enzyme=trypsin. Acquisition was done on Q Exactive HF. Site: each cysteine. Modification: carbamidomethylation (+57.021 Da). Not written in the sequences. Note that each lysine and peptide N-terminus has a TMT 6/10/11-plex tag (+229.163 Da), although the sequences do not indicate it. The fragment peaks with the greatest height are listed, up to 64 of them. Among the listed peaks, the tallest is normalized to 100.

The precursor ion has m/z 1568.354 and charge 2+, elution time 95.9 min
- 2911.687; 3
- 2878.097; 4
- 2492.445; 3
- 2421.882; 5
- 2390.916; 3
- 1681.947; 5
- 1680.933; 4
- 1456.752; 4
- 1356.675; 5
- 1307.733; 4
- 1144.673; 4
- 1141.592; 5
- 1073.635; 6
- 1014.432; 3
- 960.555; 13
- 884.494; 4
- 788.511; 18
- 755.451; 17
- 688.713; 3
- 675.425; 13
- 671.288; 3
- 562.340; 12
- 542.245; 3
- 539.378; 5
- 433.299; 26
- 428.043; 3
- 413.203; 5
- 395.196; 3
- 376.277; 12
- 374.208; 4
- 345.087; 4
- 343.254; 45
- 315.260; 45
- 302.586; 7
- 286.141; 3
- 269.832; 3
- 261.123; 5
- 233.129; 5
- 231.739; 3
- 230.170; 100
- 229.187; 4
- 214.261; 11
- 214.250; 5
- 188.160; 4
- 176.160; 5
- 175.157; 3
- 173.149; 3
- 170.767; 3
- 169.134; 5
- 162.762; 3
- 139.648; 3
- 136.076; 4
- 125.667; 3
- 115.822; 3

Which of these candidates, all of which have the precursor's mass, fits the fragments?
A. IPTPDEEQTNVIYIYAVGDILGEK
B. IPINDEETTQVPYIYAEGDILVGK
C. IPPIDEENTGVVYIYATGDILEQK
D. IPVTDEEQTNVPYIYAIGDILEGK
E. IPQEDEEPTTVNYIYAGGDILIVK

D: IPVTDEEQTNVPYIYAIGDILEGK.

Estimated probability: 0.99
Fragment ions:
ion	m/z
whole tag	230.17
b1	343.25
a1	315.26
y2	433.30
y5	788.51
b5	755.45
y7	960.56
y4	675.43
y1	376.28
y3	562.34
y8	1073.64
y13 M+1	1681.95
internal PY	261.12
b3	539.38
b8	1141.59
internal PVTD	413.20
internal PY-CO	233.13
b10	1356.68
y9	1144.67
internal PYI	374.21
Imm-Y	136.08
y10	1307.73
b6	884.49
y13	1680.93
internal PVTDEE	671.29
internal IGD	286.14
internal PVTDE	542.25